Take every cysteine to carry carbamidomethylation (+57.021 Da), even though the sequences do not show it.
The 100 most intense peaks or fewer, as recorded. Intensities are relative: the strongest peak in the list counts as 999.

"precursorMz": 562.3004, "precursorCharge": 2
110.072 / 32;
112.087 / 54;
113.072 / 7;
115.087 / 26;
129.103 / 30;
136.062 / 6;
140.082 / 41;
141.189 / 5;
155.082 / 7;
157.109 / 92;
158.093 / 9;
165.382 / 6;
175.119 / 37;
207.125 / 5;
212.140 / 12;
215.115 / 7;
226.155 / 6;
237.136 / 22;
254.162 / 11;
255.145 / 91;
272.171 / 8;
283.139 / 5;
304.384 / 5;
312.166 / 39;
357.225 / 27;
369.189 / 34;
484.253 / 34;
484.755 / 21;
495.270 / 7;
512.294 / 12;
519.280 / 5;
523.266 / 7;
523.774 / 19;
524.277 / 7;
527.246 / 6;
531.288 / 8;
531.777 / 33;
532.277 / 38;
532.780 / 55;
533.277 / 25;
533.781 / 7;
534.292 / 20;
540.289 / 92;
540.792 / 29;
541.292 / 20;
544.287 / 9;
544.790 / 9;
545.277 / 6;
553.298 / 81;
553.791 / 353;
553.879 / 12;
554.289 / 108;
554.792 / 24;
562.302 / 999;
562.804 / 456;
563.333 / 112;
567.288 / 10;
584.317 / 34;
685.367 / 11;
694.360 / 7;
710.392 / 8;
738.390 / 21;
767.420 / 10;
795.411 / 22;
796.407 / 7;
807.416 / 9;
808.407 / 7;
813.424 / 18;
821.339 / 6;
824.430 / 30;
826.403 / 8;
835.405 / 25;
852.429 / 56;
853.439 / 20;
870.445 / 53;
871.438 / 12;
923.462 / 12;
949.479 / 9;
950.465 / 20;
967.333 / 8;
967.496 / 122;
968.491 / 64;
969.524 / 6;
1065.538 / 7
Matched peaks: 112.087 Imm-R-NH3, 155.082 int(PG), 157.109 y1-H2O, 158.093 y1-NH3, 175.119 y1, 237.136 b2-NH3, 254.162 b2, 255.145 y2-NH3, 272.171 y2, 283.139 int(PGGA), 312.166 y3-NH3, 369.189 y4-NH3, 484.253 y11++, 484.755 y11++ iso1, 512.294 a6, 523.266 b6-NH3, 540.289 b6, 541.292 b6 iso1, 553.298 p-H2O++, 553.791 p-NH3++, 554.289 p-NH3++ iso1, 554.792 p-NH3++ iso2, 562.302 p++, 562.804 p++ iso1, 567.288 y6-NH3, 584.317 y6, 685.367 y7, 710.392 a8, 738.390 b8, 767.420 a9, 795.411 b9, 813.424 y9, 835.405 b10-NH3, 852.429 b10, 853.439 b10 iso1, 870.445 y10, 949.479 b11, 950.465 y11-NH3, 967.496 y11, 968.491 y11 iso1
Interpretation: RPGGATPTGGPR (confidence 99%)
Mods: none
Chemical formula: C46H78N18O15
Precursor mass error: -2.8 ppm
Matched intensity: 81%
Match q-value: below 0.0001
Measured neutral mass: 1122.586 Da

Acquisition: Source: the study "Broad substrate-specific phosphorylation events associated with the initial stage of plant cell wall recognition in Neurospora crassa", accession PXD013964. Sample origin: Neurospora crassa. Recorded for this sample: strain: FGSC 2489; genotype: wild type; medium: Vogel's salts, pre-grown on 2% sucrose; treatment: D-galacturonic acid + L-rhamnose; dose: 1 mM each; time: 2 minute. The sample was digested using trypsin. Measured on Q Exactive.